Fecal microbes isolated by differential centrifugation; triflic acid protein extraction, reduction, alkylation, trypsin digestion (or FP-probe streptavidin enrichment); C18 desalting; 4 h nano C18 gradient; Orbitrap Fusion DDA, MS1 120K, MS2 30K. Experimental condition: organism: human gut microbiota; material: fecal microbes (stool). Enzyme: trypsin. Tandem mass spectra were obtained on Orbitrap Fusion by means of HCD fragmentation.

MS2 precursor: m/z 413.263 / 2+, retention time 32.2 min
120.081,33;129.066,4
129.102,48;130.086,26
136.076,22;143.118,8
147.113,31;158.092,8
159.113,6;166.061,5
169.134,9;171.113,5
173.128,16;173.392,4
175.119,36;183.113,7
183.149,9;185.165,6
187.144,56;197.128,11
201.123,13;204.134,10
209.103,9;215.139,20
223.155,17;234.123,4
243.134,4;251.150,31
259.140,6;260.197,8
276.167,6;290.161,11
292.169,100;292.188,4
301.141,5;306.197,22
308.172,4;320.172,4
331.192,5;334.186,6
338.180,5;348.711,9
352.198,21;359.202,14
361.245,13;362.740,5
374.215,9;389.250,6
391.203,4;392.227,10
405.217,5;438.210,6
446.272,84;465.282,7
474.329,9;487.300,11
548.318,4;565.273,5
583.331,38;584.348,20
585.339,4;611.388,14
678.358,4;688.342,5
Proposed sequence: TIHITLK (near certain, 98%)
Theoretical neutral mass: 824.5120 Da; Cleavages seen: 6 of 6; Order not fixed by the main ion series: none
Annotated peaks:
| m/z | ion |
|---|---|
| 147.11 | y1 |
| 260.20 | y2 |
| 361.25 | y3 |
| 474.33 | y4 |
| 611.39 | y5 |
| 306.20 | y5^2 |
| 362.74 | y6^2 |
| 215.14 | b2 |
| 352.20 | b3 |
| 465.28 | b4 |
| 129.10 | y1-H2O |
| 130.09 | y1-NH3 |
| 197.13 | b2-H2O |
| 334.19 | b3-H2O |
| 548.32 | b5-H2O |
| 187.14 | a2 |